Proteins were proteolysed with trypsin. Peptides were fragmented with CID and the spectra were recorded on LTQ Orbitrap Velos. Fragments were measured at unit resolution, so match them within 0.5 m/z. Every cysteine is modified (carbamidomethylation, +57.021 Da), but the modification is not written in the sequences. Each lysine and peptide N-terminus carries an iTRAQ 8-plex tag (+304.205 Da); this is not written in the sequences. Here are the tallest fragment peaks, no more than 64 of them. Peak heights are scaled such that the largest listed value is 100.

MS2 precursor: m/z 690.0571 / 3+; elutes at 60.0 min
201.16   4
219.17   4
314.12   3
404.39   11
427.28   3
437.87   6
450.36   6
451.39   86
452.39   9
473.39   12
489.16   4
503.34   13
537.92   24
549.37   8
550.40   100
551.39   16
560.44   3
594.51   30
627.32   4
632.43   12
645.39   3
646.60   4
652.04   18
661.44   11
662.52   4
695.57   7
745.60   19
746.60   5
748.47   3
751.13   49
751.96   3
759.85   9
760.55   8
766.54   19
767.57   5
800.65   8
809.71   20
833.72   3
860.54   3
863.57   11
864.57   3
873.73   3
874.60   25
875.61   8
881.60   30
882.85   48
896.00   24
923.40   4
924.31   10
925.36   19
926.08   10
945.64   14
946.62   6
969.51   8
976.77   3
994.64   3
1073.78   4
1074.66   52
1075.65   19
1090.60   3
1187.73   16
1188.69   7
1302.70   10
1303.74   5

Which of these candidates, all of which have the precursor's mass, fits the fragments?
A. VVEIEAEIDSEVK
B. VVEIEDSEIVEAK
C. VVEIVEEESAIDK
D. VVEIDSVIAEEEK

A, that is, VVEIEAEIDSEVK.

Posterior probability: 0.99
Peak labels: 404.39: b1 | 451.39: y1 | 452.39: y1 isotope | 473.39: b6 2+ | 503.34: b2 | 537.92: b7 2+ | 550.40: y2 | 551.39: y2 isotope | 594.51: b8 2+ | 632.43: b3 | 652.04: b9 2+ | 661.44: y3-H2O | 695.57: b10 2+ | 745.60: b4 | 746.60: b4 isotope | 748.47: y4-H2O | 751.13: b11-H2O 2+ | 759.85: b11 2+ | 766.54: y4 | 767.57: y4 isotope | 800.65: b12-H2O 2+ | 809.71: b12 2+ | 863.57: y5-H2O | 874.60: b5 | 875.61: b5 isotope | 881.60: y5 | 945.64: b6 | 946.62: b6 isotope | 994.64: y6 | 1074.66: b7 | 1075.65: b7 isotope | 1187.73: b8 | 1188.69: b8 isotope | 1302.70: b9 | 1303.74: b9 isotope